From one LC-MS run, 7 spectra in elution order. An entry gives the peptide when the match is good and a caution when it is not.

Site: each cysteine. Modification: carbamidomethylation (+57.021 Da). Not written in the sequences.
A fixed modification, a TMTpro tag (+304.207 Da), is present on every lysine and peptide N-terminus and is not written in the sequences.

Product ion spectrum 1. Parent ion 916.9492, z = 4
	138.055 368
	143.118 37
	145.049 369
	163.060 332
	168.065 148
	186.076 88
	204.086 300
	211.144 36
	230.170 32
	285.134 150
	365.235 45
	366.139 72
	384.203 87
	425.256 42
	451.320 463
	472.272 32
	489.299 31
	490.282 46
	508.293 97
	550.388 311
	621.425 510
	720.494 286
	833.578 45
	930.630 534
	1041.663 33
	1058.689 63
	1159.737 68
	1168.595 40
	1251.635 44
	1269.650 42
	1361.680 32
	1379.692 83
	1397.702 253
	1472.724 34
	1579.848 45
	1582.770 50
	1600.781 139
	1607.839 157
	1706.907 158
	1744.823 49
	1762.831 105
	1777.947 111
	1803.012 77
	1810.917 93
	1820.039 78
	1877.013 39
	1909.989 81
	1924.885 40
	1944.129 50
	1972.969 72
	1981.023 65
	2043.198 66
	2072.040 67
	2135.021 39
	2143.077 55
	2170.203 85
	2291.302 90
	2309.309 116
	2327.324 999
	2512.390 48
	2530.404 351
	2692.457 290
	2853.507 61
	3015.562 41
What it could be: {"FHVN(HexNAc2Hex7)YTQPLVAVK": "90%"}
Molecular formula: C146[13C]14H256N22[15N]4O69
Theoretical neutral mass: 3663.7674 Da
Residues whose order the peaks leave open: F1-Y5
Ions assigned:
	138.055 368 ox HexNAc fragment
	143.118 37 none
	145.049 369 none
	163.060 332 none
	168.065 148 ox HexNAc-2H2O
	186.076 88 ox HexNAc-H2O
	204.086 300 ox HexNAc
	211.144 36 internal PL
	230.170 32 none
	285.134 150 none
	365.235 45 none
	366.139 72 ox HexHexNAc
	384.203 87 none
	425.256 42 none
	451.320 463 y1+
	472.272 32 none
	489.299 31 none
	490.282 46 none
	508.293 97 none
	550.388 311 y2+
	621.425 510 y3+
	720.494 286 y4+
	833.578 45 y5+
	930.630 534 y6+
	1041.663 33 y7-NH3+
	1058.689 63 y7+
	1159.737 68 y8+
	1168.595 40 none
	1251.635 44 none
	1269.650 42 none
	1361.680 32 none
	1379.692 83 none
	1397.702 253 none
	1472.724 34 none
	1579.848 45 none
	1582.770 50 none
	1600.781 139 none
	1607.839 157 none
	1706.907 158 none
	1744.823 49 none
	1762.831 105 none
	1777.947 111 none
	1803.012 77 none
	1810.917 93 none
	1820.039 78 none
	1877.013 39 none
	1909.989 81 none
	1924.885 40 none
	1944.129 50 none
	1972.969 72 none
	1981.023 65 none
	2043.198 66 none
	2072.040 67 none
	2135.021 39 none
	2143.077 55 none
	2170.203 85 none
	2291.302 90 none
	2309.309 116 none
	2327.324 999 Y1+
	2512.390 48 none
	2530.404 351 Y2+
	2692.457 290 Y3+
	2853.507 61 none
	3015.562 41 none

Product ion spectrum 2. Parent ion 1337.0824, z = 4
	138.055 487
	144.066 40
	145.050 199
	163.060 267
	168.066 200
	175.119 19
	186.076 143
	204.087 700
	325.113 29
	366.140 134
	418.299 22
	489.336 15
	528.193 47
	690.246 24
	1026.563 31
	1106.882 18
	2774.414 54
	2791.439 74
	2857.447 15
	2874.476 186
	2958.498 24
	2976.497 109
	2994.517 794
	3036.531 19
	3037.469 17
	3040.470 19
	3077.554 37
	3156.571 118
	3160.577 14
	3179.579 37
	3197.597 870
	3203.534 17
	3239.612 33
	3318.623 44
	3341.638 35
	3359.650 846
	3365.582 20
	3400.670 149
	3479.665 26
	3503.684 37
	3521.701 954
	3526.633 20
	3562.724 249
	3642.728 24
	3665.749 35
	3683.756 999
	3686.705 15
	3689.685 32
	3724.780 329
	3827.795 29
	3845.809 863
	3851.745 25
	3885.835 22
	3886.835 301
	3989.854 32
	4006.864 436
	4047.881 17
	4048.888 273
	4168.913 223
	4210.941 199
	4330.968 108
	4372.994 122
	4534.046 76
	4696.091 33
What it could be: {"LAFAFGDRNCSSITLQNITR with an N-glycan of about 2757 Da, composition not settled": "90%"}
Ions assigned:
	138.055 487 ox HexNAc fragment
	144.066 40 ox HexNAc fragment
	145.050 199 none
	163.060 267 none
	168.066 200 ox HexNAc-2H2O
	175.119 19 y1+
	186.076 143 ox HexNAc-H2O
	204.087 700 ox HexNAc
	325.113 29 none
	366.140 134 ox HexHexNAc
	418.299 22 b1+
	489.336 15 b2+
	528.193 47 ox Hex2HexNAc
	690.246 24 none
	1026.563 31 b7+
	1106.882 18 Y4+++
	2774.414 54 none
	2791.439 74 Y1+
	2857.447 15 none
	2874.476 186 none
	2958.498 24 none
	2976.497 109 none
	2994.517 794 Y2+
	3036.531 19 none
	3037.469 17 none
	3040.470 19 none
	3077.554 37 none
	3156.571 118 Y3+
	3160.577 14 none
	3179.579 37 none
	3197.597 870 none
	3203.534 17 none
	3239.612 33 none
	3318.623 44 Y4+
	3341.638 35 none
	3359.650 846 none
	3365.582 20 none
	3400.670 149 none
	3479.665 26 none
	3503.684 37 none
	3521.701 954 none
	3526.633 20 none
	3562.724 249 none
	3642.728 24 none
	3665.749 35 none
	3683.756 999 none
	3686.705 15 none
	3689.685 32 none
	3724.780 329 none
	3827.795 29 none
	3845.809 863 none
	3851.745 25 none
	3885.835 22 none
	3886.835 301 none
	3989.854 32 none
	4006.864 436 none
	4047.881 17 none
	4048.888 273 none
	4168.913 223 none
	4210.941 199 none
	4330.968 108 none
	4372.994 122 none
	4534.046 76 none
	4696.091 33 none

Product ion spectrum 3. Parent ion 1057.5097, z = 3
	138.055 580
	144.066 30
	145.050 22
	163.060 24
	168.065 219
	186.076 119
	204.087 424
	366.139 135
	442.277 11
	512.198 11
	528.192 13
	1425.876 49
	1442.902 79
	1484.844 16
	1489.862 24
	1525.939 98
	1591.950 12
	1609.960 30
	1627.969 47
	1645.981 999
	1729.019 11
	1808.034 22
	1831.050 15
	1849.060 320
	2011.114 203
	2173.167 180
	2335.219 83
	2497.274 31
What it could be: unassigned

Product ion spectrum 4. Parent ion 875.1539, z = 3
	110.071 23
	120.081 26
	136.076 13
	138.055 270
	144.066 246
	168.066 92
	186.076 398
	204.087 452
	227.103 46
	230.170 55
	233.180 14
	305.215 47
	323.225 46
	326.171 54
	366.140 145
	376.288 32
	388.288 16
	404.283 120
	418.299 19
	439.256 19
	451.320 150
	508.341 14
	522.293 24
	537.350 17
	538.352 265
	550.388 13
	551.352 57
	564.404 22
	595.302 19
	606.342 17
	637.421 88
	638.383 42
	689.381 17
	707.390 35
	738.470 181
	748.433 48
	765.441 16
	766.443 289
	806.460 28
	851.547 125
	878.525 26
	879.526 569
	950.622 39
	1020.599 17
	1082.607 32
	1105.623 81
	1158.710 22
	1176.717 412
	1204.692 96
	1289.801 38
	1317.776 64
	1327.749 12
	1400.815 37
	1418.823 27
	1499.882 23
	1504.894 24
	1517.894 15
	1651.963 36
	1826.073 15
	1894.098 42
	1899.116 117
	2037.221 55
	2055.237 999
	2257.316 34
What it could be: {"VFSQIPEVITVSK + O-linked sugar of composition HexNAc2Hex1 (+568.212 Da) (site open)": "90%"}
Ions assigned:
	110.071 23 none
	120.081 26 immonium F
	136.076 13 none
	138.055 270 ox HexNAc fragment
	144.066 246 ox HexNAc fragment
	168.066 92 ox HexNAc-2H2O
	186.076 398 ox HexNAc-H2O
	204.087 452 ox HexNAc
	227.103 46 internal PE
	230.170 55 none
	233.180 14 none
	305.215 47 intact tag
	323.225 46 none
	326.171 54 internal PEV
	366.140 145 ox HexHexNAc
	376.288 32 a1+
	388.288 16 none
	404.283 120 b1+
	418.299 19 none
	439.256 19 internal IPEV
	451.320 150 y1+
	508.341 14 none
	522.293 24 none
	537.350 17 none
	538.352 265 y2+
	550.388 13 none
	551.352 57 b2+
	564.404 22 none
	595.302 19 none
	606.342 17 none
	637.421 88 y3+
	638.383 42 b3+
	689.381 17 none
	707.390 35 none
	738.470 181 y4+
	748.433 48 b4-H2O+
	765.441 16 none
	766.443 289 b4+
	806.460 28 none
	851.547 125 y5+
	878.525 26 none
	879.526 569 b5+
	950.622 39 y6+
	1020.599 17 none
	1082.607 32 none
	1105.623 81 b7+
	1158.710 22 y8-H2O+
	1176.717 412 y8+
	1204.692 96 b8+
	1289.801 38 y9+
	1317.776 64 b9+
	1327.749 12 none
	1400.815 37 b10-H2O+
	1418.823 27 b10+
	1499.882 23 b11-H2O+
	1504.894 24 y11+
	1517.894 15 b11+
	1651.963 36 y12+
	1826.073 15 none
	1894.098 42 none
	1899.116 117 none
	2037.221 55 none
	2055.237 999 Y0+
	2257.316 34 none

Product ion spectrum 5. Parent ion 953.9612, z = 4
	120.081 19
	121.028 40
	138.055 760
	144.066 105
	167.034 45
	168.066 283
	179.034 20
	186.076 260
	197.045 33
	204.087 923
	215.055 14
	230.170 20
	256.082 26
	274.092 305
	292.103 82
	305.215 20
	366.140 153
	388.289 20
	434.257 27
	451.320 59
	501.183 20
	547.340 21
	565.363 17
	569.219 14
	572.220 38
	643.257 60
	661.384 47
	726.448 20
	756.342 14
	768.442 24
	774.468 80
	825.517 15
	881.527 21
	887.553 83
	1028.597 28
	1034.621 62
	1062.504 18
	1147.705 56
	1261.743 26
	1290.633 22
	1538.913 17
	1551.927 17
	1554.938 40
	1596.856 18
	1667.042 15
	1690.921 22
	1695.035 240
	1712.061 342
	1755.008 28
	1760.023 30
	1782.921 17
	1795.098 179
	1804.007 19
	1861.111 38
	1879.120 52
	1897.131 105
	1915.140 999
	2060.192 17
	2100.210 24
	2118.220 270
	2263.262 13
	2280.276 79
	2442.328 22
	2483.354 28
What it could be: {"ELNILFLNK plus an N-glycan near 2101 Da; its composition is open": "90%"}
Ions assigned:
	120.081 19 immonium F
	121.028 40 none
	138.055 760 ox HexNAc fragment
	144.066 105 ox HexNAc fragment
	167.034 45 none
	168.066 283 ox HexNAc-2H2O
	179.034 20 none
	186.076 260 ox HexNAc-H2O
	197.045 33 none
	204.087 923 ox HexNAc
	215.055 14 none
	230.170 20 none
	256.082 26 none
	274.092 305 ox NeuAc-H2O
	292.103 82 ox NeuAc
	305.215 20 intact tag
	366.140 153 ox HexHexNAc
	388.289 20 none
	434.257 27 b1+
	451.320 59 y1+
	501.183 20 none
	547.340 21 b2+
	565.363 17 y2+
	569.219 14 none
	572.220 38 none
	643.257 60 none
	661.384 47 b3+
	726.448 20 none
	756.342 14 none
	768.442 24 none
	774.468 80 b4+
	825.517 15 y4+
	881.527 21 none
	887.553 83 b5+
	1028.597 28 none
	1034.621 62 b6+
	1062.504 18 none
	1147.705 56 b7+
	1261.743 26 b8+
	1290.633 22 none
	1538.913 17 none
	1551.927 17 none
	1554.938 40 none
	1596.856 18 none
	1667.042 15 none
	1690.921 22 none
	1695.035 240 none
	1712.061 342 Y0+
	1755.008 28 none
	1760.023 30 none
	1782.921 17 none
	1795.098 179 none
	1804.007 19 none
	1861.111 38 none
	1879.120 52 none
	1897.131 105 none
	1915.140 999 Y1+
	2060.192 17 none
	2100.210 24 none
	2118.220 270 Y2+
	2263.262 13 none
	2280.276 79 Y3+
	2442.328 22 Y4+
	2483.354 28 none

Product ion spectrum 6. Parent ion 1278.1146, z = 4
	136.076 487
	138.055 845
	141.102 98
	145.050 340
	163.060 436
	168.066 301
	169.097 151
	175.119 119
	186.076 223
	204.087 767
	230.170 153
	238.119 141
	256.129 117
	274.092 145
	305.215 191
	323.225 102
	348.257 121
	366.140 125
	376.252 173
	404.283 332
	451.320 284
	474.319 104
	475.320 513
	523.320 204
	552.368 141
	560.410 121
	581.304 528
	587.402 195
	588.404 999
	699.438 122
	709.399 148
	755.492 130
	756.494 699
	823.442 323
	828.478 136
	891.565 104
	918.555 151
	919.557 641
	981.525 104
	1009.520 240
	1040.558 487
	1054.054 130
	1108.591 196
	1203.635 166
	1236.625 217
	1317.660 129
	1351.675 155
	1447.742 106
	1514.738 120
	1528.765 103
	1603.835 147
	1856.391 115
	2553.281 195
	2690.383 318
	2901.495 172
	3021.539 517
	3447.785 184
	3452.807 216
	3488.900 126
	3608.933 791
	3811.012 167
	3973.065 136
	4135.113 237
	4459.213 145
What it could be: no reliable match

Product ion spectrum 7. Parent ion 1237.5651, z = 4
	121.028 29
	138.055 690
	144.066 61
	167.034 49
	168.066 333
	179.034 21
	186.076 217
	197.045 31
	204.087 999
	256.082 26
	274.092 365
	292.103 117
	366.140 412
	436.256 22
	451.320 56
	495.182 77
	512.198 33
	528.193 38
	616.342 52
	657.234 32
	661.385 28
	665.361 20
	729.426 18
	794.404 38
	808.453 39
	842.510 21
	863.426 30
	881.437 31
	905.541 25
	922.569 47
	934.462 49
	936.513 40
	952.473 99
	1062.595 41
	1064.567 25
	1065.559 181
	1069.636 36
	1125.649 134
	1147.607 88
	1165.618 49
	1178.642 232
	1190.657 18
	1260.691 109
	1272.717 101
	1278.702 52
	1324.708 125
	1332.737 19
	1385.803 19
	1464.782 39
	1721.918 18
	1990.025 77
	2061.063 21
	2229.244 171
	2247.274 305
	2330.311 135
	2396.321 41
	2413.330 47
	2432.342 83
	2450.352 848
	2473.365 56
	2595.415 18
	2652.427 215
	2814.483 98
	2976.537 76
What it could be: {"MTQESALIFPFLNK carrying about 2700 Da of N-glycan of unsettled composition": "90%"}
Ions assigned:
	121.028 29 none
	138.055 690 ox HexNAc fragment
	144.066 61 ox HexNAc fragment
	167.034 49 none
	168.066 333 ox HexNAc-2H2O
	179.034 21 none
	186.076 217 ox HexNAc-H2O
	197.045 31 none
	204.087 999 ox HexNAc
	256.082 26 none
	274.092 365 ox NeuAc-H2O
	292.103 117 ox NeuAc
	366.140 412 ox HexHexNAc
	436.256 22 b1+
	451.320 56 y1+
	495.182 77 none
	512.198 33 ox HexHexNAcFuc
	528.193 38 ox Hex2HexNAc
	616.342 52 none
	657.234 32 ox HexHexNAcNeuAc
	661.385 28 none
	665.361 20 b3+
	729.426 18 none
	794.404 38 b4+
	808.453 39 none
	842.510 21 none
	863.426 30 b5-H2O+
	881.437 31 b5+
	905.541 25 y5-NH3+
	922.569 47 y5+
	934.462 49 b6-H2O+
	936.513 40 none
	952.473 99 b6+
	1062.595 41 none
	1064.567 25 none
	1065.559 181 b7+
	1069.636 36 y6+
	1125.649 134 none
	1147.607 88 none
	1165.618 49 none
	1178.642 232 b8+
	1190.657 18 none
	1260.691 109 none
	1272.717 101 none
	1278.702 52 none
	1324.708 125 none
	1332.737 19 none
	1385.803 19 none
	1464.782 39 none
	1721.918 18 none
	1990.025 77 none
	2061.063 21 none
	2229.244 171 none
	2247.274 305 Y0+
	2330.311 135 none
	2396.321 41 none
	2413.330 47 none
	2432.342 83 none
	2450.352 848 Y1+
	2473.365 56 none
	2595.415 18 none
	2652.427 215 none
	2814.483 98 none
	2976.537 76 none

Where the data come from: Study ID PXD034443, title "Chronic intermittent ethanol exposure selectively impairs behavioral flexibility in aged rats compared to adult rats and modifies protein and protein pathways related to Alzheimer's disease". The sample derives from Rattus norvegicus. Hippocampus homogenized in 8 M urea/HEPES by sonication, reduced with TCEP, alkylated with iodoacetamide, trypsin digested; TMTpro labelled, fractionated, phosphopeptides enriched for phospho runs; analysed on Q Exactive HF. Sample conditions: material: hippocampus; time: young adult (8 weeks old at start); tmt mix: ethanol gavage and water gavage rats; fraction: 10. Protease: trypsin. Instrument = Q Exactive HF.